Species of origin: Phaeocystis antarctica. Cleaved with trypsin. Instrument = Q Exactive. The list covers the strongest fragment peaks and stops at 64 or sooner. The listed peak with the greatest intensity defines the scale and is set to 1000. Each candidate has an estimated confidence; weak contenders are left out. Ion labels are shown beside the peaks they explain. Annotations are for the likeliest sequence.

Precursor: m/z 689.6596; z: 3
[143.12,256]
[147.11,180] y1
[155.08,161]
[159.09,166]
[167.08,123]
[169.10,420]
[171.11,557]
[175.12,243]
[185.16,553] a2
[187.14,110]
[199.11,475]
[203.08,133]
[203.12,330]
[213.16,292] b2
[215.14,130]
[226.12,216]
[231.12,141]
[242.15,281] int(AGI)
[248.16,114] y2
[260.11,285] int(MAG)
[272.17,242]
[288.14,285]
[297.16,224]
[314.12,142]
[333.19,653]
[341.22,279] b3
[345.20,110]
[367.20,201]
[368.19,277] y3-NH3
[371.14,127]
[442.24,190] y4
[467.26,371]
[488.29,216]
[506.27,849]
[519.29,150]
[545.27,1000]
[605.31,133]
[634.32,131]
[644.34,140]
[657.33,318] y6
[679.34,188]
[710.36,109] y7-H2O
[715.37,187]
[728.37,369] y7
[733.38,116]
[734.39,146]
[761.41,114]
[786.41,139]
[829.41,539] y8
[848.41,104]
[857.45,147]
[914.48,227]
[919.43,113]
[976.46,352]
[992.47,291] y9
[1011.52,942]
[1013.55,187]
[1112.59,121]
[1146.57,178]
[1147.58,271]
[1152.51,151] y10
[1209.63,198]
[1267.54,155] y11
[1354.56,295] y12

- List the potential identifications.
  VLQMAGISDC[Carbamidomethyl]YTASQGHTK
Match confidence: secure, 99%
Looks chimeric with: MVGLGADVDTAATR, charge 2, m/z 688.85; its peaks: y1 175.12, b2 231.12, b3 288.14, y5 519.29, y6 634.32, y7 733.38, y8 848.41, y10 976.46, y12 1146.57